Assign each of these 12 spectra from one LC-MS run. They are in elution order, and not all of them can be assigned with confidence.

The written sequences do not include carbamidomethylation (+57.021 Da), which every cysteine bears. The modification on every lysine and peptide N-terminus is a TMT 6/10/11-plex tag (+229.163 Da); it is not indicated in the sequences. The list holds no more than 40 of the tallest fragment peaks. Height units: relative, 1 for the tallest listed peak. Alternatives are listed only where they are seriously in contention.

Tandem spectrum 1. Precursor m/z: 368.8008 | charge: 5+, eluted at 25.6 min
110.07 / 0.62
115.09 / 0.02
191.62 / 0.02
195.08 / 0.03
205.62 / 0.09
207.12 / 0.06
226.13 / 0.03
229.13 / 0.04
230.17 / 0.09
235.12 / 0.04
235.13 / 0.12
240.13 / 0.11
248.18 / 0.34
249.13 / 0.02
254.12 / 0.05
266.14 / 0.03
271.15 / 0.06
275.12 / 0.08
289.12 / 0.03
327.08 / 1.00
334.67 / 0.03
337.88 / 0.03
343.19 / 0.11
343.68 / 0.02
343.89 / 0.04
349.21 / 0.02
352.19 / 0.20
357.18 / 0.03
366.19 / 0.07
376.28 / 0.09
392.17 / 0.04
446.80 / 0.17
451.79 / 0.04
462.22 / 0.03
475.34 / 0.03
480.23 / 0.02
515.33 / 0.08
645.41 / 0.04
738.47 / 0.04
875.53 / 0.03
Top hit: no confident match

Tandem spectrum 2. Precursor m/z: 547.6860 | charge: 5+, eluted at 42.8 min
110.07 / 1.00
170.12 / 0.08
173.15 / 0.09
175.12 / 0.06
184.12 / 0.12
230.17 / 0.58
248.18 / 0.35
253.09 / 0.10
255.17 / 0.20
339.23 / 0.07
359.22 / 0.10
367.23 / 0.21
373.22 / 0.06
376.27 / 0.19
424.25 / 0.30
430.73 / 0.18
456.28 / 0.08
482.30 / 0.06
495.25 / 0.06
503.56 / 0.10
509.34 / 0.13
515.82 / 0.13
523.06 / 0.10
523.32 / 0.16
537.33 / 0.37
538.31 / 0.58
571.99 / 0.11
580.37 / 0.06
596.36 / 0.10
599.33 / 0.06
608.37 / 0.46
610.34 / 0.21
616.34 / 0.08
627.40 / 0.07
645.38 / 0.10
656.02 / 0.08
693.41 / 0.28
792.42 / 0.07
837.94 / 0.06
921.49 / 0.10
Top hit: unidentified

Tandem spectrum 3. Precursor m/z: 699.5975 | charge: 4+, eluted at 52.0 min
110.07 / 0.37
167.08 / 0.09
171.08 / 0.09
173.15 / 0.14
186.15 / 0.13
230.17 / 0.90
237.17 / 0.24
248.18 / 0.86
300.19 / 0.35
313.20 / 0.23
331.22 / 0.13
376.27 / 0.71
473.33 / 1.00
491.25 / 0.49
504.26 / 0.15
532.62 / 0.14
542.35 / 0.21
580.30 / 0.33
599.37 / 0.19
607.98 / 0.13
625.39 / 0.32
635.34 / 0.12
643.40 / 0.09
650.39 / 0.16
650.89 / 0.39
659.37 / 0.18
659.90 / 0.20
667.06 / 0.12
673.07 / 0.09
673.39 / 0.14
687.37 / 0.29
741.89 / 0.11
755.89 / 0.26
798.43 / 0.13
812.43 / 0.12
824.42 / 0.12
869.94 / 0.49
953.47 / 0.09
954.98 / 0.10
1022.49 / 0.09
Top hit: not identified

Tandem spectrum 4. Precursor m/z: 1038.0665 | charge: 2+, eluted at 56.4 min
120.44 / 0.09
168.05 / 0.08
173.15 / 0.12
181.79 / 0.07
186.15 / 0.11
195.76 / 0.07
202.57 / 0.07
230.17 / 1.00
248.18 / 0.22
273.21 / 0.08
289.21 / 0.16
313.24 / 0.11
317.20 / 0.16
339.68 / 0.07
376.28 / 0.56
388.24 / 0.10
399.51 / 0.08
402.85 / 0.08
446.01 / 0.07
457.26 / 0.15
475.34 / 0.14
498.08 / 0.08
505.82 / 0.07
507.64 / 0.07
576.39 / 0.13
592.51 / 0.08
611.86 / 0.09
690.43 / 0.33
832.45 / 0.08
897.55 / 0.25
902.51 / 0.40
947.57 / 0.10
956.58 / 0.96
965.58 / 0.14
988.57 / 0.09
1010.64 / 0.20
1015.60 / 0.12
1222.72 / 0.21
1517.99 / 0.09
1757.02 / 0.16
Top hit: no reliable match

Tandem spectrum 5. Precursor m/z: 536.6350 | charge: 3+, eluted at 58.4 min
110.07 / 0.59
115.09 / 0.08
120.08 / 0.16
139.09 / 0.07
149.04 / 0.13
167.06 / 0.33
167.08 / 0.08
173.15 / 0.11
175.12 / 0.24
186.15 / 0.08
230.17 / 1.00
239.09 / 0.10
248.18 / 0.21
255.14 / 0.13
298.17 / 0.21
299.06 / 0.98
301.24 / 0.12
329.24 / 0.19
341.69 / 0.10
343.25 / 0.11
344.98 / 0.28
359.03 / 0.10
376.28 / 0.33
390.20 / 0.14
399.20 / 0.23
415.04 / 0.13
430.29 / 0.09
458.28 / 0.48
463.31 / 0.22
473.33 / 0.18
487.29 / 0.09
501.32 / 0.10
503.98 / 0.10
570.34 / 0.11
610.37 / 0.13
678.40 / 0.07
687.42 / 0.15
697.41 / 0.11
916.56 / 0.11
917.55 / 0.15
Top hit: no confident match

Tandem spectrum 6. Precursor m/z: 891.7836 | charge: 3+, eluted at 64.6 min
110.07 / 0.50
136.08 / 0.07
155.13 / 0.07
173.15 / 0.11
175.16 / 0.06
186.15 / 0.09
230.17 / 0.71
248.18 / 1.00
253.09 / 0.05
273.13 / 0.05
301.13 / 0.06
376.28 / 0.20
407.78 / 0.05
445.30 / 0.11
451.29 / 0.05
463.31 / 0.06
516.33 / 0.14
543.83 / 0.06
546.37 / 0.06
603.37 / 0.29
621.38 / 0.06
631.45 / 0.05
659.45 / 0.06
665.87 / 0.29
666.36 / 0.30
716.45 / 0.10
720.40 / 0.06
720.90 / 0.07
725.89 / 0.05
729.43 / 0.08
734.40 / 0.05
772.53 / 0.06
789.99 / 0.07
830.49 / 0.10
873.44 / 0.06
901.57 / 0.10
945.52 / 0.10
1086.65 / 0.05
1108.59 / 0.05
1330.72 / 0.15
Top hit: unidentified

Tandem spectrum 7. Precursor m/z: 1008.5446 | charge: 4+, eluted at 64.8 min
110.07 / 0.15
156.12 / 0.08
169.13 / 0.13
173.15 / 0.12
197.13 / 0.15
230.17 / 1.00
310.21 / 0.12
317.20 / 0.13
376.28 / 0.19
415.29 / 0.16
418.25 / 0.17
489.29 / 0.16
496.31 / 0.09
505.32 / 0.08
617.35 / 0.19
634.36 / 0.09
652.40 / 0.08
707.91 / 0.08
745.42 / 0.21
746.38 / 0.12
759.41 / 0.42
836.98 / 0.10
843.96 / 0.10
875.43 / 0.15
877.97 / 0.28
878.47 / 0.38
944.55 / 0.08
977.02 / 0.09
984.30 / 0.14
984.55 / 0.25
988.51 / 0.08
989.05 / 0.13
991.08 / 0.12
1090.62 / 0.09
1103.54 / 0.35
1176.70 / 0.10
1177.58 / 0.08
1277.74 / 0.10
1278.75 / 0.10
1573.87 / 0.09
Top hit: unknown

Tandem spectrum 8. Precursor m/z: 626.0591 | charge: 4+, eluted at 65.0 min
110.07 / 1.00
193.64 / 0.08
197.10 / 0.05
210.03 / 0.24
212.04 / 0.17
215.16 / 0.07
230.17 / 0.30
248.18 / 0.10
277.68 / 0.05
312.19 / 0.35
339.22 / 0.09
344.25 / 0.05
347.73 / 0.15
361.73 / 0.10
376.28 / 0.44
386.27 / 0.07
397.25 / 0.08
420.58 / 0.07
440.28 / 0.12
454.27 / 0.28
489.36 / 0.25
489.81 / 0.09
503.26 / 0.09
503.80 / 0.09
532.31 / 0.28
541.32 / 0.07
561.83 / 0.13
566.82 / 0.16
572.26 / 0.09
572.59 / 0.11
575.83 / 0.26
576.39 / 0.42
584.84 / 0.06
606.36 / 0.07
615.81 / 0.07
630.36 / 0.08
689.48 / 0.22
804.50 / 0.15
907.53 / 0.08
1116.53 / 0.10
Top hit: unknown

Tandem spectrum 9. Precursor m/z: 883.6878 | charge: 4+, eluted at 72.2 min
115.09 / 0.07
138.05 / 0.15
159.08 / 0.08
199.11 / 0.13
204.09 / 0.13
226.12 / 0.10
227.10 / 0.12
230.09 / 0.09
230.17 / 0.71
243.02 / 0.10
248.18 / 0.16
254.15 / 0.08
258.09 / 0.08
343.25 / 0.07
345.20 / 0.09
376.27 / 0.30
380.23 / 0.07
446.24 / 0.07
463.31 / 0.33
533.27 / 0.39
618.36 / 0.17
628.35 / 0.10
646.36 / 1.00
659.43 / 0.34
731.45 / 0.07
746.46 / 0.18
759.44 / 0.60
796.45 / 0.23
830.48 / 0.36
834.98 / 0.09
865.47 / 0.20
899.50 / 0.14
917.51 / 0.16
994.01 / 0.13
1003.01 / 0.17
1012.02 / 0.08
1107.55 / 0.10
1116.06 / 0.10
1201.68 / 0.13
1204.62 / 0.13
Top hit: none found

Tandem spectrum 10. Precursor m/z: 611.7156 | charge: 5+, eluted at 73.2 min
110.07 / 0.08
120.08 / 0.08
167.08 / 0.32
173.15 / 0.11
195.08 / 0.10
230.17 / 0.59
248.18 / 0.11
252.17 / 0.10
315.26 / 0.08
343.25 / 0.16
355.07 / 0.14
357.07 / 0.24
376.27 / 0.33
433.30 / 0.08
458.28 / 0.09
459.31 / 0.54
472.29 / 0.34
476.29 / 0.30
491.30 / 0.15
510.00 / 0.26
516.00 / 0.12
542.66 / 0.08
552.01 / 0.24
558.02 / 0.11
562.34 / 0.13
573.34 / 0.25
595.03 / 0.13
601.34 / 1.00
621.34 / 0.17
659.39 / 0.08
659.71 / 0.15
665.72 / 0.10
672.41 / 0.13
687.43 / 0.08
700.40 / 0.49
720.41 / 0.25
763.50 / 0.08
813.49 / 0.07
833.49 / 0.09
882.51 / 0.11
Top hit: no peptide assigned

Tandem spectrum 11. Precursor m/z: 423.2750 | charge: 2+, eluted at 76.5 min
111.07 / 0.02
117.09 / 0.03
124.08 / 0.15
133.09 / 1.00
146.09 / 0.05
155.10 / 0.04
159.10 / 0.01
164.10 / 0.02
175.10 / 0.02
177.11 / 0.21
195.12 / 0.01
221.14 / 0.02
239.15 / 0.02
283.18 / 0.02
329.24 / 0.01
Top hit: no confident match

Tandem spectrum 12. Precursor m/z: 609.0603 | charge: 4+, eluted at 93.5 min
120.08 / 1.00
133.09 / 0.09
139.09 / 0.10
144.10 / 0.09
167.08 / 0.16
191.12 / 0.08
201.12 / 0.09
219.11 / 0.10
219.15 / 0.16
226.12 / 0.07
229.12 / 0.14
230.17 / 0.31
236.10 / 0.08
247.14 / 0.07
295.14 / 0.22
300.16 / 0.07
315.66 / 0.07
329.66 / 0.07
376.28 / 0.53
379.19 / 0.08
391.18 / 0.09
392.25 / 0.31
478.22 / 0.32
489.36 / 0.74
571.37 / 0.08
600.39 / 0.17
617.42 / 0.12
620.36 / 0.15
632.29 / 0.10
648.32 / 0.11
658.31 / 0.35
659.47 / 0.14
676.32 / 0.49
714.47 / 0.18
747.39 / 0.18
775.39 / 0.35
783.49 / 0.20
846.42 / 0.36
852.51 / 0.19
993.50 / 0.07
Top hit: unidentified

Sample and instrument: Material from Homo sapiens was analysed. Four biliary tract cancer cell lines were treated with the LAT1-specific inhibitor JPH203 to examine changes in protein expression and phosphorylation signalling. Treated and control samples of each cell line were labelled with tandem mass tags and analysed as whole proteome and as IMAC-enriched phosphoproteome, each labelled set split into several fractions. Sample details: strain: HuCCT1; material: biliary tract cancer cells; extract: IMAC phosphopeptide enrichment. The digest was prepared with trypsin. Acquisition was done on Q Exactive.